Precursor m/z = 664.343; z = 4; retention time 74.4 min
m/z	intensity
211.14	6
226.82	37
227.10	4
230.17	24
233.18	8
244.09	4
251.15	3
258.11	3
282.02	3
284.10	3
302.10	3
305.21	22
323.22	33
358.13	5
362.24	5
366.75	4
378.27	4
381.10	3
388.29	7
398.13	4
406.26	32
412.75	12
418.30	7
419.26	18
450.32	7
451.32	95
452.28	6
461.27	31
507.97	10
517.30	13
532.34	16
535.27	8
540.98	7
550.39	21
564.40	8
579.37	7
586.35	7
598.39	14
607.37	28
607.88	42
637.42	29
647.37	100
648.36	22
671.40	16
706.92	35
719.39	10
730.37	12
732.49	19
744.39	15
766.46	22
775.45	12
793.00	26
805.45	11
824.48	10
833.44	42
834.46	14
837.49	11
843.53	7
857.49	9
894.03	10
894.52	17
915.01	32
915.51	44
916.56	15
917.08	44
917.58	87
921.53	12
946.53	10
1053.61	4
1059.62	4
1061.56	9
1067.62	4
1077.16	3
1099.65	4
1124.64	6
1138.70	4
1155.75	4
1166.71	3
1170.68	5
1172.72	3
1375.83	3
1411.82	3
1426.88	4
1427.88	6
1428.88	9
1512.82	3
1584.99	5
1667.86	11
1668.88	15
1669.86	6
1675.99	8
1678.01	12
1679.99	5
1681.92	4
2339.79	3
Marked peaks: 451.32 (y1) | 550.39 (y2) | 637.42 (y3) | 766.46 (y4) | 894.52 (y5) | 419.26 (b1) | 532.34 (b2) | 647.37 (b3) | 833.44 (b4) | 946.53 (b5) | 1061.56 (b6) | 805.45 (a4) | 244.09 (internal GEG) | 302.10 (internal DGE) | 358.13 (internal NDQ) | 305.21 (intact tag)
Rank 1: [TMTpro]-NIDWLDGEGNDQVQESVK[TMTpro] (prob. 99%)
Mods: a TMTpro tag on the N-terminus and a TMTpro tag on K18 | Elemental formula: C102[13C]14H182N26[15N]4O40 | Calculated monoisotopic mass: 2653.3481 Da | Bond coverage: 11 of 17 | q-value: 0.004 | Observed mass: 2653.343 Da

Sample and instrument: Peptides were produced with trypsin as the protease. The instrument used was Orbitrap Fusion Lumos.